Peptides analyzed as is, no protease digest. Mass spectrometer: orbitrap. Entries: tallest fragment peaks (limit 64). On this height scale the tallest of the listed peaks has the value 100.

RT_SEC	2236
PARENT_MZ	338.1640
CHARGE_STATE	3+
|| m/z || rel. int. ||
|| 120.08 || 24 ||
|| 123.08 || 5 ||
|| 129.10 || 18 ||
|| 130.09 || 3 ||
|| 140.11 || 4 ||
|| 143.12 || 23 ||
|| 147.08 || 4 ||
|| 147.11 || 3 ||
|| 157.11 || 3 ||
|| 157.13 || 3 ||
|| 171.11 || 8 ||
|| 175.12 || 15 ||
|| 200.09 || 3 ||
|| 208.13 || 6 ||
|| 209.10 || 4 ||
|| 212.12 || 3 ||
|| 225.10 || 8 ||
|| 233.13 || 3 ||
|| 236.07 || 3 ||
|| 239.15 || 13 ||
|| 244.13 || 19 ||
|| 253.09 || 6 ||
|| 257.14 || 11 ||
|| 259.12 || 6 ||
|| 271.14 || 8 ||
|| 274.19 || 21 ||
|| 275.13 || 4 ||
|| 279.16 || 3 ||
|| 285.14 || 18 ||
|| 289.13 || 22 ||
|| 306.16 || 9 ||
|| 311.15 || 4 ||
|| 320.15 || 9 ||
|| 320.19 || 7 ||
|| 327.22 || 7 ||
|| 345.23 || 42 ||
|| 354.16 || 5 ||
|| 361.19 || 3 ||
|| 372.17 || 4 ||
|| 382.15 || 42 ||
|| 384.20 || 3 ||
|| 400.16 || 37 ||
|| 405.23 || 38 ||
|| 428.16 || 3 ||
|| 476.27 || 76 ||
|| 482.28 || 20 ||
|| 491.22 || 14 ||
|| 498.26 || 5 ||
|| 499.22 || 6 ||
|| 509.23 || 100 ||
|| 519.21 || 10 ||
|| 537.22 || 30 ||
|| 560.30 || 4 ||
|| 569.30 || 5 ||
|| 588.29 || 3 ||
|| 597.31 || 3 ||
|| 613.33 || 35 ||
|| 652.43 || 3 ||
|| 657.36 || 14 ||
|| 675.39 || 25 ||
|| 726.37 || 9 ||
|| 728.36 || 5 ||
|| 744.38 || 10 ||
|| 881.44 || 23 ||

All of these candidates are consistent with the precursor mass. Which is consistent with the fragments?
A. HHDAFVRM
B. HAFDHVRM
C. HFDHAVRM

C, i.e. HFDHAVRM.

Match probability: 99%
Fragment matches:
120.08  immonium F
143.12  internal AV-28
171.11  internal AV
209.10  internal HA
225.10  internal DH-28
253.09  internal DH
257.14  a2
285.14  b2
289.13  y2-17
306.16  y2
327.22  internal AVR
372.17  a3
382.15  b3-18
400.16  b3
405.23  y3
476.27  y4
509.23  a4
519.21  b4-18
537.22  b4
613.33  y5
728.36  y6